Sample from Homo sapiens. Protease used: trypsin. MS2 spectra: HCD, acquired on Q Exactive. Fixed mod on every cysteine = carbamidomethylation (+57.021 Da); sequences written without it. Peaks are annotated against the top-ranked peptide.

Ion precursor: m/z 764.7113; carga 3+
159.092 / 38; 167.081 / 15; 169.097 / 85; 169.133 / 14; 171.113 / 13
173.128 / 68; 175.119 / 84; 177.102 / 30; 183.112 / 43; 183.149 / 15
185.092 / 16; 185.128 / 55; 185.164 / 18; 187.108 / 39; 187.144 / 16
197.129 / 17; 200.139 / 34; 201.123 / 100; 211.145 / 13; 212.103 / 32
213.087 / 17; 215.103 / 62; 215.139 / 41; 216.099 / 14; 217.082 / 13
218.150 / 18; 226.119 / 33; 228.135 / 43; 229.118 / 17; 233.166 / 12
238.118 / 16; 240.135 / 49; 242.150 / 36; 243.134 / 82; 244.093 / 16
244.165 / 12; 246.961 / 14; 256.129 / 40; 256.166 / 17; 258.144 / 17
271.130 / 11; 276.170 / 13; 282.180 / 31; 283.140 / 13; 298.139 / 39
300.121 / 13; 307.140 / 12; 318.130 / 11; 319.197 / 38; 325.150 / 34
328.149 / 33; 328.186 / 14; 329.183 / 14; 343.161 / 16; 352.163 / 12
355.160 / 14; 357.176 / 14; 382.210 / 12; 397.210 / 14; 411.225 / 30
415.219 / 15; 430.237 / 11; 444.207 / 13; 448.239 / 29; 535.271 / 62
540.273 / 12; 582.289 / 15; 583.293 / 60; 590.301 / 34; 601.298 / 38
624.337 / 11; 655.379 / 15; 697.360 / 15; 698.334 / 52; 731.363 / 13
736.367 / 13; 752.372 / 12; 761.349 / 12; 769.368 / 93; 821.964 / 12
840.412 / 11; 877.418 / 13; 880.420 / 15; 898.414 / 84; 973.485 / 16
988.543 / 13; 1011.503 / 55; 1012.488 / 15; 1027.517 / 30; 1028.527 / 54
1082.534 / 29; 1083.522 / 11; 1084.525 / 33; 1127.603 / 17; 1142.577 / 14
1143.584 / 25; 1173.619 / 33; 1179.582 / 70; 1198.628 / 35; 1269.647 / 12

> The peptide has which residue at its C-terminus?
Lysine [K].

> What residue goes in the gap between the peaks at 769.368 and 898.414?
Difference 129.046, in line with glutamate (E) (residue mass 129.043).

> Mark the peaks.
y2 +AK = 218.150; y3 +T = 319.197; y4 +E = 448.239; y5 +S = 535.271; y6 +Y = 698.334; y7 +A = 769.368; y8 +E = 898.414; y9 +L = 1011.503; y10 +A = 1082.534; y11 +P = 1179.582; y11^2 = 590.301; b2 +VD = 215.103; b3 +I = 328.186; b4 +S = 415.219; y2-H2O = 200.139; y2-NH3 = 201.123; y15-H2O^2 = 752.372; b4-H2O = 397.210; a2 = 187.108; PGT-H2O internal = 238.118; PGT internal = 256.129; PAL internal = 282.180; SET-H2O internal = 300.121; SET internal = 318.130; PGTS internal = 343.161; LEN internal = 357.176; PALE internal = 411.225; SLEN internal = 444.207

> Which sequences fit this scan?
VDISLENPGTSPALEAYSETAK
ID confidence: firm, 99%
Could also be: n/a

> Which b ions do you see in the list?
b2, b3 and b4.

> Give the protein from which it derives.
Integrin alpha-2 (ITGA2, P17301), residues 758 to 779.